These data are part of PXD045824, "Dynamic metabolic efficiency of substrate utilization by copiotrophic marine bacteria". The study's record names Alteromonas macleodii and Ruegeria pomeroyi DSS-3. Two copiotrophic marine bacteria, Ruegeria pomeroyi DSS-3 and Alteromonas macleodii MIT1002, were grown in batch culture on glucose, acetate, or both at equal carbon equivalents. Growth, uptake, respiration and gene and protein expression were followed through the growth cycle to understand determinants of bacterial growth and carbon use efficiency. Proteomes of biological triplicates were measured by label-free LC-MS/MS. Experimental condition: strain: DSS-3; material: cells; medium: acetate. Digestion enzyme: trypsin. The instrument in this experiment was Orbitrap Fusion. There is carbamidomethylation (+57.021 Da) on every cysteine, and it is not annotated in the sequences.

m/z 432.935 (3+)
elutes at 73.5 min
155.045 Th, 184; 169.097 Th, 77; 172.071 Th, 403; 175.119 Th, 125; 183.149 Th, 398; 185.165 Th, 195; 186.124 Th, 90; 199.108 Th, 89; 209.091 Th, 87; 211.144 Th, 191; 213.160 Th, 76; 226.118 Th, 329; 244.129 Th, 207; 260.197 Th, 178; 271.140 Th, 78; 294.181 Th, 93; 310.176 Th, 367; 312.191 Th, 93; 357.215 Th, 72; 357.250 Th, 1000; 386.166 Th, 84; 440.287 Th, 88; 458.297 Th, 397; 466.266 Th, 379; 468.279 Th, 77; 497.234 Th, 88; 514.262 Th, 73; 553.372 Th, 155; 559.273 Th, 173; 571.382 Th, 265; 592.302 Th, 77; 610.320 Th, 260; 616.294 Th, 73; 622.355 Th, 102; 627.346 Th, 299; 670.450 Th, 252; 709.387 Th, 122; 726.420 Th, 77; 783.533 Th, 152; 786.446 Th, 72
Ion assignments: y3 = 357.250, b2 = 172.071, int PI-CO = 183.149, y4 = 458.297, b6 = 627.346, y5 = 571.382, b6-NH3 = 610.320, y6 = 670.450, int DK = 244.129, int IV-CO = 185.165, int PI = 211.144, b2-NH3 = 155.045, y2 = 260.197, y5-H2O = 553.372, y7 = 783.533, b7-NH3 = 709.387, int LTP-H2O = 294.181, int LTP = 312.191, int TP = 199.108, y4-H2O = 440.287, b5-NH3 = 497.234, b4 = 386.166, b3 = 271.140, b7 = 726.420, int IV = 213.160, b5 = 514.262, int DKI = 357.215
Top candidate: GNVDKIVLTPIK (0.99)
Monoisotopic mass: 1295.7813 Da | Explained intensity: 73% | Bonds covered: 9 of 11 | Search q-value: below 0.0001 | Neutral mass: 1295.783 Da